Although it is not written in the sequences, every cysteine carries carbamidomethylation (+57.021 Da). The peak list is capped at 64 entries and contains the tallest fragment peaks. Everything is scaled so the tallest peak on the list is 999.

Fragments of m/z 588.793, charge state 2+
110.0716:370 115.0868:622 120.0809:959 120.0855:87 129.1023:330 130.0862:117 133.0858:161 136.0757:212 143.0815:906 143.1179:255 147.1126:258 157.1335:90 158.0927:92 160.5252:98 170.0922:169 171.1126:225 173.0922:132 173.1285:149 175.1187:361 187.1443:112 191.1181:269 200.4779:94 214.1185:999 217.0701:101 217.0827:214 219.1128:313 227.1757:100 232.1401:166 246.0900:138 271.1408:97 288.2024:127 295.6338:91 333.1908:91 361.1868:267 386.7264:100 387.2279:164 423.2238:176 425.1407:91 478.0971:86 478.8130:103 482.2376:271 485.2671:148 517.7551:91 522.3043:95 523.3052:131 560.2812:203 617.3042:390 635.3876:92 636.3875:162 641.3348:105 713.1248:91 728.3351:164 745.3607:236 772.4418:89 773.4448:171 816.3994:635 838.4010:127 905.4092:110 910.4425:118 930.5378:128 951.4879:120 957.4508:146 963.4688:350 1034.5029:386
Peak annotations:
| m/z | ion |
|---|---|
| 110.07 | Imm-H |
| 115.09 | a1+ |
| 120.08 | Imm-F |
| 129.10 | y1-H2O+ |
| 130.09 | y1-NH3+ |
| 143.08 | b1+ |
| 147.11 | y1+ |
| 191.12 | internal AF-CO |
| 214.12 | b2+ |
| 219.11 | internal AF |
| 333.19 | a3+ |
| 361.19 | b3+ |
| 423.22 | y3+ |
| 482.24 | y8++ |
| 517.76 | y9++ |
| 560.28 | b5+ |
| 617.30 | b6+ |
| 728.34 | y6-NH3+ |
| 745.36 | y6+ |
| 816.40 | y7+ |
| 963.47 | y8+ |
| 1034.50 | y9+ |
Candidate: [+43.0058]-VAFAQGHFEK [85%]
Modifications: carbamylation on the N-terminus
Formula: C54H77N15O15
Share of listed intensity explained: 60%
Cleavages seen: 8 of 9
Protein: 60s ribosomal protein l3 (A0A0F7SSD0)

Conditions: Biological source: Phaffia rhodozyma. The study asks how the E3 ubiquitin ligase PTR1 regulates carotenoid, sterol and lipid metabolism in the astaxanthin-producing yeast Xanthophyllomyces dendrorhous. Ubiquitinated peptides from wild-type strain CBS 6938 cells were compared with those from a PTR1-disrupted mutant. Proteins were extracted from 12 h cultures in urea buffer, alkylated with iodoacetamide, digested with trypsin and desalted on C18. K-ε-GG peptides were enriched by antibody. Analysis used nanoLC C18 on a Q Exactive HF-X in positive mode, DDA top20 with HCD. The sample: strain: CBS 6938; genotype: wild type; material: cells; time: 12 h culture; extract: K-ε-GG ubiquitin remnant peptide enrichment. Digestion protease: trypsin. Tandem mass spectra were obtained on Q Exactive HF-X by means of HCD fragmentation.